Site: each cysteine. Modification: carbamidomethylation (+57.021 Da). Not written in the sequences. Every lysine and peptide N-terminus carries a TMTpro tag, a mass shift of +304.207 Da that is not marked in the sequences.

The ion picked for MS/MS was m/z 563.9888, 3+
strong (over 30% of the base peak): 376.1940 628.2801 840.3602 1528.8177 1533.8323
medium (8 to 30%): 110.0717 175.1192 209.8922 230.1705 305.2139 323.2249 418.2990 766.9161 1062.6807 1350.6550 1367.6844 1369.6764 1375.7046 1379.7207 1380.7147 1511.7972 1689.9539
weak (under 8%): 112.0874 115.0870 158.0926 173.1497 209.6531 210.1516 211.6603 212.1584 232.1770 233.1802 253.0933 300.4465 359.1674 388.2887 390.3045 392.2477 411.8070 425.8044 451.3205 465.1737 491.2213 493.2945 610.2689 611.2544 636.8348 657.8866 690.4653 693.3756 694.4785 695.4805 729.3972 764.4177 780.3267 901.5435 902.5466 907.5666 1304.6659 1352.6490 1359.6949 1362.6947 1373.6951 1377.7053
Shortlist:
1. LKPDHDGGSR	firm
PTMs: only the fixed ones
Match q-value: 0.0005
Protein's organism: Homo sapiens
Measured neutral mass: 1688.945 Da
Fragment annotation: 110.0717 = imm H; 112.0874 = imm R-NH3; 158.0926 = y1-NH3; 175.1192 = y1; 253.0933 = int DH; 305.2139 = intact tag; 359.1674 = y4-NH3; 376.1940 = y4; 390.3045 = a1; 418.2990 = b1; 425.8044 = b2 2+; 465.1737 = int PDHD; 491.2213 = y5; 610.2689 = y6-H2O; 611.2544 = y6-NH3; 628.2801 = y6; 636.8348 = y9 2+; 657.8866 = b6 2+; 840.3602 = y8; 1062.6807 = b4; 1689.9539 = prec

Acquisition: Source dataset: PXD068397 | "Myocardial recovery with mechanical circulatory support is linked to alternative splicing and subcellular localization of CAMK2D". Species sampled: Homo sapiens. Digestion was done with trypsin. Measurements were performed with Q Exactive HF-X as the instrument. The peak lists were processed by MaxQuant, which moves fragments of known charge to their 1+ m/z.